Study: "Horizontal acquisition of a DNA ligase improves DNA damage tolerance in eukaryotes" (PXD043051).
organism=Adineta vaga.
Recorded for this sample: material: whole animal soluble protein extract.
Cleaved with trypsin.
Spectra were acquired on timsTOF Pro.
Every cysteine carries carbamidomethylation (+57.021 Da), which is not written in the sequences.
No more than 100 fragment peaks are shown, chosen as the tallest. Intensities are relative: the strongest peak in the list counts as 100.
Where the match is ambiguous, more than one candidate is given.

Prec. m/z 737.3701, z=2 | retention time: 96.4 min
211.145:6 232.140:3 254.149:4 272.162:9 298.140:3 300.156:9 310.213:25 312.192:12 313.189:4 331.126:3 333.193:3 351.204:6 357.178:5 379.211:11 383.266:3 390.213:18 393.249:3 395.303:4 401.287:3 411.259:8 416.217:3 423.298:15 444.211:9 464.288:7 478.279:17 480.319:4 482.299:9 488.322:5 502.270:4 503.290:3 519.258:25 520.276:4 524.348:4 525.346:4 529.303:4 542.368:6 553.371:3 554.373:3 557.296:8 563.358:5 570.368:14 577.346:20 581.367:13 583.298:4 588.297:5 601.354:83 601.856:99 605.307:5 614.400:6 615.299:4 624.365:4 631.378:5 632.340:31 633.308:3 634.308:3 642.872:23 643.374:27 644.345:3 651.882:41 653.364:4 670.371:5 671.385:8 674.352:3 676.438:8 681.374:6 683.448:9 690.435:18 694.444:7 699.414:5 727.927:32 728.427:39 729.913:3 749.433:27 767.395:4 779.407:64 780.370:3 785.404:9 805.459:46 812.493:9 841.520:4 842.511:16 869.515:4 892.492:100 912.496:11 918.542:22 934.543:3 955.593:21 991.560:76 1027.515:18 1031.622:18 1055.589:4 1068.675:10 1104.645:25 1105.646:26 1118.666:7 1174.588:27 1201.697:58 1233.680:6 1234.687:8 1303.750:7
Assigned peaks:
  401.287 y3 +LIR
  488.322 y4 +S
  749.433 y6 +FN
  912.496 y7 +Y
  1027.515 y8 +D
  1174.588 y9 +F
  644.345 y10 2+ +I
  300.156 b3 +DAI
  272.162 a3
Candidate: DAIFDYFNSLIR
Estimated confidence: highly likely, 90%
Lower-ranked matches: n/a
Modified residues: none
Elemental formula: C69H100N16O20
Precursor error: -2.9 ppm
Share of listed intensity explained: 8%
Cleavages seen: 7 of 11
Likely also present: TGTFILLDIVLNR/2 at m/z 737.93, with b5 520.276, y5 614.400, y7 842.511, y8 955.593, y9 1068.675